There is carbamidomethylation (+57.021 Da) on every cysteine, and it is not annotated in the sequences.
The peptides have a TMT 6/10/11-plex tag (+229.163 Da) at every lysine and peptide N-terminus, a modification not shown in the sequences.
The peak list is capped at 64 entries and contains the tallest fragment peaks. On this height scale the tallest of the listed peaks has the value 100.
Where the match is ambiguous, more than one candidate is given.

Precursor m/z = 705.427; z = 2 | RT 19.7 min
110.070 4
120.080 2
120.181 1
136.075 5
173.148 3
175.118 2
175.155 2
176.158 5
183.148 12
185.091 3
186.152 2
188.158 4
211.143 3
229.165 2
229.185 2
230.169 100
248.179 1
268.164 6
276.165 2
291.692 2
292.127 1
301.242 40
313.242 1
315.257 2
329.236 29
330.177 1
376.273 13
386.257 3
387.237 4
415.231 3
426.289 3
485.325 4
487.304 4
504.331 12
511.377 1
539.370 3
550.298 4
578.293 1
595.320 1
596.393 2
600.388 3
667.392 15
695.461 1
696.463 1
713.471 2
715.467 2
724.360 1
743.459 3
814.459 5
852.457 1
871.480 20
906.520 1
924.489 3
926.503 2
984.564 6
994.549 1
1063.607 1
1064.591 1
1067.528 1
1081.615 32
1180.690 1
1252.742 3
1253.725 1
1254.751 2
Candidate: VPIGFYQK
Match confidence: 99%
Other possibilities: none
Theoretical neutral mass: 1408.8484 Da
Explained intensity: 80%
Bonds covered: 7 of 7
Assigned peaks: 376.27 = y1; 504.33 = y2; 667.39 = y3; 814.46 = y4; 871.48 = y5; 984.56 = y6; 1081.62 = y7; 329.24 = b1; 426.29 = b2; 539.37 = b3; 596.39 = b4; 743.46 = b5; 906.52 = b6; 487.30 = y2-NH3; 1064.59 = y7-NH3; 301.24 = a1; 511.38 = a3; 715.47 = a5; 183.15 = internal PI-CO; 211.14 = internal PI; 268.16 = internal PIG; 292.13 = internal YQ; 415.23 = internal PIGF; 578.29 = internal PIGFY; 120.08 = imm. F; 136.08 = imm. Y; 230.17 = cleaved tag

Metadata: Digest: trypsin. Fragmentation mode: HCD.